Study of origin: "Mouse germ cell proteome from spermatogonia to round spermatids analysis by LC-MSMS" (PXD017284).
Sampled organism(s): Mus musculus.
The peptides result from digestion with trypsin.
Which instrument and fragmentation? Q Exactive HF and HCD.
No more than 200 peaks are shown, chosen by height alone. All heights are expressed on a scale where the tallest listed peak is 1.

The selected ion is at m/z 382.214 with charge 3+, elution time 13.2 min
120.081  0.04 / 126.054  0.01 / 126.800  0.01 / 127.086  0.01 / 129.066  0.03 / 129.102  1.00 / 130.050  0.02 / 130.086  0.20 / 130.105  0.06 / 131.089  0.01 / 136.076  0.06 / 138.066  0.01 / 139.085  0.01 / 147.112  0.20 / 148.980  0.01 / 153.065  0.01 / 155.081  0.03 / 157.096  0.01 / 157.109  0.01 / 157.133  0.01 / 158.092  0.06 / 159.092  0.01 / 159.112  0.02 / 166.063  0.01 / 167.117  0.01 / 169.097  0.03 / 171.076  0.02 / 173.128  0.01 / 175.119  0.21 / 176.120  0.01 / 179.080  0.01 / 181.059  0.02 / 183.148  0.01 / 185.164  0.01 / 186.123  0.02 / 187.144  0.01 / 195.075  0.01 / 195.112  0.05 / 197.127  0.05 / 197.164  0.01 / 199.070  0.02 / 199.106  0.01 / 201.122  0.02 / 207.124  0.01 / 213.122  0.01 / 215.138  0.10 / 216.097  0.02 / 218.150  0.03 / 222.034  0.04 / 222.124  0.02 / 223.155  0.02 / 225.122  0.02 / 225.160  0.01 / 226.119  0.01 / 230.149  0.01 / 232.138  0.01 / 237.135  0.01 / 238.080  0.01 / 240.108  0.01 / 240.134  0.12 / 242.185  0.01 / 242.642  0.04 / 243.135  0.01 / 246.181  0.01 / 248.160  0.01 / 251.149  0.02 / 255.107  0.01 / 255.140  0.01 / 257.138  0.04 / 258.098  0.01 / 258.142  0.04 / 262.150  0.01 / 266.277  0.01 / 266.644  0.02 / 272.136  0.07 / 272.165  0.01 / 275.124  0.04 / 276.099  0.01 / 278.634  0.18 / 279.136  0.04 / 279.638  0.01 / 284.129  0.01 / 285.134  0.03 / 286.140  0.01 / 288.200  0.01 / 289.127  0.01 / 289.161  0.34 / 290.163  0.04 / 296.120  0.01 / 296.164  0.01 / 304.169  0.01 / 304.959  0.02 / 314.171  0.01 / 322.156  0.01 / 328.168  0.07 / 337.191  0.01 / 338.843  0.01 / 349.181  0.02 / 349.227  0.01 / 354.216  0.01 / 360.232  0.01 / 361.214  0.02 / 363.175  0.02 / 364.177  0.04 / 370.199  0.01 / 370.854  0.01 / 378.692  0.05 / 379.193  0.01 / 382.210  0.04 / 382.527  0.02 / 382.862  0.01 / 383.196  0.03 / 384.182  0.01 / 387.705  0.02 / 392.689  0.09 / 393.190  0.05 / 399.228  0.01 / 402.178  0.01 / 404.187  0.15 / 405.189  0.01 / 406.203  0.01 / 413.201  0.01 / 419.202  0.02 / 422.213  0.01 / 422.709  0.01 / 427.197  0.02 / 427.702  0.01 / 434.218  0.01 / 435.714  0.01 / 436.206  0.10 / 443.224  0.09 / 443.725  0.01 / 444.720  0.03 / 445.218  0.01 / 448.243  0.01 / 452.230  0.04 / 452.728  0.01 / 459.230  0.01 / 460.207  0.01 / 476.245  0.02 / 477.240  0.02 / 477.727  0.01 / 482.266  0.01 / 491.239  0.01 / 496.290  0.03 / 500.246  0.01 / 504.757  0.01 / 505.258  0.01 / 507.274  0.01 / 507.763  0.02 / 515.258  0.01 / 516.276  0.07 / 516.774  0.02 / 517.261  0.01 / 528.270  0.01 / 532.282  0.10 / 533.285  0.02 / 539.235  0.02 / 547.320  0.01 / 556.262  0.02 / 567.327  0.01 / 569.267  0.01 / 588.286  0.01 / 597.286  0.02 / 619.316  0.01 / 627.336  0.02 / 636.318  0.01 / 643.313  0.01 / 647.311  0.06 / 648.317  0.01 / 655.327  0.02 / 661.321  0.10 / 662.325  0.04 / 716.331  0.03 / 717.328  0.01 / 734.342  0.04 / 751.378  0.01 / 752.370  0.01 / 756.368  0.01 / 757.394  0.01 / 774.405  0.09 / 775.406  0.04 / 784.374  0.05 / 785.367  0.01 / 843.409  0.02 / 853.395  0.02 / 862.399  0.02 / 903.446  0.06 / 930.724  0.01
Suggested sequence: LKELEKDNR - 99%
Mods: none; Chemical formula: C48H85N15O17; Monoisotopic mass: 1143.6248 Da; Explained intensity: 27%; Bond coverage: 8 of 8; Neutral mass: 1143.620 Da; Order not fixed by the main ion series: none
Annotation:
m/z 175.119: y1
m/z 289.161: y2
m/z 404.187: y3
m/z 532.282: y4
m/z 266.644: y4(2+)
m/z 661.321: y5
m/z 774.405: y6
m/z 387.705: y6(2+)
m/z 903.446: y7
m/z 452.230: y7(2+)
m/z 516.276: y8(2+)
m/z 242.185: b2
m/z 157.109: y1-18
m/z 158.092: y1-17
m/z 272.136: y2-17
m/z 515.258: y4-17
m/z 643.313: y5-18
m/z 322.156: y5-18(2+)
m/z 443.224: y7-18(2+)
m/z 507.274: y8-18(2+)
m/z 507.763: y8-17(2+)
m/z 225.160: b2-17
m/z 477.240: b8-17(2+)
m/z 176.120: y1 iso1
m/z 290.163: y2 iso1
m/z 405.189: y3 iso1
m/z 443.725: y7-18(2+) iso1
m/z 452.728: y7(2+) iso1
m/z 516.774: y8(2+) iso1
m/z 533.285: y4 iso1
m/z 662.325: y5 iso1
m/z 775.406: y6 iso1